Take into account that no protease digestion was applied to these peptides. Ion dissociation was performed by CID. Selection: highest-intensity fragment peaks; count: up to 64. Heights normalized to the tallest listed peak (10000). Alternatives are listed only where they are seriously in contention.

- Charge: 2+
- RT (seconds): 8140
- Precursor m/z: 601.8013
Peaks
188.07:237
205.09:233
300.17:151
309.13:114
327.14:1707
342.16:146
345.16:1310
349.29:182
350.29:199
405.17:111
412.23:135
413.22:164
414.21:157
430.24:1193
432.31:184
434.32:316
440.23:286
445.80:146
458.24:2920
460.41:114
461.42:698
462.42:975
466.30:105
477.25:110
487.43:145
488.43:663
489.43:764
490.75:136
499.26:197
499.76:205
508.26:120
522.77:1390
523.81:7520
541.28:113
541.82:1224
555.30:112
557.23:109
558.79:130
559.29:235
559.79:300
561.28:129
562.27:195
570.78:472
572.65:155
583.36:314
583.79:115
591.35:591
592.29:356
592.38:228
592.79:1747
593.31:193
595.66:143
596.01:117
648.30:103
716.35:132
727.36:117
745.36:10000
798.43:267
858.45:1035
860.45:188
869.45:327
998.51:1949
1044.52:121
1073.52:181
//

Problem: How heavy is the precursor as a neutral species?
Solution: A neutral mass of 1201.588 Da follows from (m/z − 1.00728) × 2.

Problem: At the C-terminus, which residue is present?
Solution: Tryptophan [W].

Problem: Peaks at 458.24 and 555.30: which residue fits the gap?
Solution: gap=97.06; residue=proline (P); residue mass=97.05

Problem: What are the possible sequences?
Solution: GTWLPSRAEW (confidence 99%)

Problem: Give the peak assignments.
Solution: int(WL) (300.17), b3-H2O (327.14), b3 (345.16), y3 (405.17), int(PSRA) (412.23), a4 (430.24), b4-H2O (440.23), b4 (458.24), b9-H2O++ (490.75), b9++ (499.76), y8++ (522.77), int(PSRAE) (541.28), b5 (555.30), y4 (561.28), p-H2O++ (592.79), y6-H2O (727.36), y6 (745.36), b7 (798.43), y7 (858.45), b8 (869.45), b9 (998.51), y8 (1044.52)

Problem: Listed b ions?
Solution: b3, b4, b5, b7, b8 and b9.